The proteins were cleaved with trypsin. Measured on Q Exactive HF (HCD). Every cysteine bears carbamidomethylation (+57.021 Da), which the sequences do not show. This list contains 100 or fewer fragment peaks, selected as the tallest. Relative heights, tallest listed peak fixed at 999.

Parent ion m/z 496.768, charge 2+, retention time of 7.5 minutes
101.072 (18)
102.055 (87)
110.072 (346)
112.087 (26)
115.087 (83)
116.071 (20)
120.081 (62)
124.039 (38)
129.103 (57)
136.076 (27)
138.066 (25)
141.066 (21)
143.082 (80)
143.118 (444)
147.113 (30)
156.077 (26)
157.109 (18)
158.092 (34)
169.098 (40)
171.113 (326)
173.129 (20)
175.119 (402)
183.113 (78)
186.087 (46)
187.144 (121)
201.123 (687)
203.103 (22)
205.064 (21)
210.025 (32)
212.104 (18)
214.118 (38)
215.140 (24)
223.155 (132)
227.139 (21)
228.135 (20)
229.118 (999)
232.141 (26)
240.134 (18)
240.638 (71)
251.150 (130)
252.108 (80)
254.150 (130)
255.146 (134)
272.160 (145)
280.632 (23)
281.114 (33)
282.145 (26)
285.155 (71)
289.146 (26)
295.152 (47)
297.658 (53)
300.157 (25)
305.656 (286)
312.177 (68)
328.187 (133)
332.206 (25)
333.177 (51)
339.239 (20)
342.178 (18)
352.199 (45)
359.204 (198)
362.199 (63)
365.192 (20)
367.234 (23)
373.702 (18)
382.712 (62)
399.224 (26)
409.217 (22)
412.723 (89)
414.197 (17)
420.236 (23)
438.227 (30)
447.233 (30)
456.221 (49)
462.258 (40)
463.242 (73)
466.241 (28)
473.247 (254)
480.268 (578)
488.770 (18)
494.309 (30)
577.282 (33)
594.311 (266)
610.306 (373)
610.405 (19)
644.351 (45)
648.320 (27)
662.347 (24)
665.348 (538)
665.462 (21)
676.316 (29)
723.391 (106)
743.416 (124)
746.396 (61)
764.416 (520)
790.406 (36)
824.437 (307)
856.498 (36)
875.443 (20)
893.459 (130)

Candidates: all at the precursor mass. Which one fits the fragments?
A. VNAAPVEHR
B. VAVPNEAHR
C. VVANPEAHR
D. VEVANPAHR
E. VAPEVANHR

Result: D, VEVANPAHR.

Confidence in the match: very high
Peaks accounted for: 175.119: y1 | 312.177: y2 | 480.268: y4 | 240.638: y4^2+ | 594.311: y5 | 297.658: y5^2+ | 665.348: y6 | 333.177: y6^2+ | 764.416: y7 | 382.712: y7^2+ | 893.459: y8 | 447.233: y8^2+ | 229.118: b2 | 328.187: b3 | 399.224: b4 | 157.109: y1-H2O | 158.092: y1-NH3 | 295.152: y2-NH3 | 462.258: y4-H2O | 463.242: y4-NH3 | 577.282: y5-NH3 | 289.146: y5-NH3^2+ | 648.320: y6-NH3 | 875.443: y8-H2O | 438.227: y8-H2O^2+ | 201.123: a2 | 143.118: int(VA-CO) | 169.098: int(PA) | 171.113: int(VA) | 186.087: int(AN) | 212.104: int(NP) | 282.145: int(EVA-H2O) | 285.155: int(VAN) | 300.157: int(EVA) | 414.197: int(EVAN) | 102.055: E immonium | 110.072: H immonium | 112.087: R-NH3 immonium